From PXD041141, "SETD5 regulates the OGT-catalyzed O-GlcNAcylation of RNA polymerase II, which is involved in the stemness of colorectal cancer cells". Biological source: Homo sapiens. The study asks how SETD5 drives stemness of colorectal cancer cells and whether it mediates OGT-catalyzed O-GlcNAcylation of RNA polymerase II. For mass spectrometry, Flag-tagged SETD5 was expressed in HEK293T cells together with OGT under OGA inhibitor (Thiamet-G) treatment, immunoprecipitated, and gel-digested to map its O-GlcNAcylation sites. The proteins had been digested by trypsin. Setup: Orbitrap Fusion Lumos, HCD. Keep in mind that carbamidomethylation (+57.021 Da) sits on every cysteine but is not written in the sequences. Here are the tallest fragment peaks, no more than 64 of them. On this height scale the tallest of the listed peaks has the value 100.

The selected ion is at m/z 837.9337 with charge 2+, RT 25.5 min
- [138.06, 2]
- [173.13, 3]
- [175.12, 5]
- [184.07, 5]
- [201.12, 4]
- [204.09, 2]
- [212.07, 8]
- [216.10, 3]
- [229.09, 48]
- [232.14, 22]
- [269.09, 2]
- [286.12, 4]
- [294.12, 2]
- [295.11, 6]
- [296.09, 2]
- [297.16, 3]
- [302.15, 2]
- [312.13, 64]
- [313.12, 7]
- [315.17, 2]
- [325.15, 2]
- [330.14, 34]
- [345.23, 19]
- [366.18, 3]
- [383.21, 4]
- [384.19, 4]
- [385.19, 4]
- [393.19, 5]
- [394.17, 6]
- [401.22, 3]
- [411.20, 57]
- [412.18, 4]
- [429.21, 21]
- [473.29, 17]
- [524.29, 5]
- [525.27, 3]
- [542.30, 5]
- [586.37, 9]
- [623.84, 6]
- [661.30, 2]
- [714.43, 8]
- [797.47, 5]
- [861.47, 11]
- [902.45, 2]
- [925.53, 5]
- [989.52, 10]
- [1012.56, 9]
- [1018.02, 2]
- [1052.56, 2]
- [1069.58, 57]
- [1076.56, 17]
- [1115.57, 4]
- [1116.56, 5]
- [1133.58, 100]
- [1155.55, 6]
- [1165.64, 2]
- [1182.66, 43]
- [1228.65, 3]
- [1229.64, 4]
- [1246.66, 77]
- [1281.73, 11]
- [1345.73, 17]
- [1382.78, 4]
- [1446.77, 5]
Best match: NNTVIGSQM[Oxidation]QLQLGR [very high]
Mods: oxidation on M9
Monoisotopic mass: 1673.8519 Da
Precursor error: +0.6 ppm
Intensity explained: 91%
Cleavages seen: 13 of 14
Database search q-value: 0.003
Observed mass: 1673.853 Da
Marked peaks: 173.13 (internal TV-CO), 175.12 (y1), 201.12 (internal TV), 212.07 (b2-NH3), 216.10 (internal NT), 229.09 (b2), 232.14 (y2), 297.16 (internal NTV-H2O), 302.15 (a3), 312.13 (b3-H2O), 313.12 (b3-NH3), 315.17 (internal NTV), 330.14 (b3), 345.23 (y3), 401.22 (a4), 411.20 (b4-H2O), 412.18 (b4-NH3), 429.21 (b4), 473.29 (y4), 524.29 (b5-H2O), 525.27 (b5-NH3), 542.30 (b5), 586.37 (y5), 623.84 (y11²⁺), 714.43 (y6), 797.47 (y7-CH4SO), 861.47 (y7), 925.53 (y8-CH4SO), 989.52 (y8), 1012.56 (y9-CH4SO), 1069.58 (y10-CH4SO), 1076.56 (y9), 1115.57 (y10-H2O), 1116.56 (y10-NH3), 1133.58 (y10), 1182.66 (y11-CH4SO), 1228.65 (y11-H2O), 1229.64 (y11-NH3), 1246.66 (y11), 1281.73 (y12-CH4SO), 1345.73 (y12), 1382.78 (y13-CH4SO), 1446.77 (y13)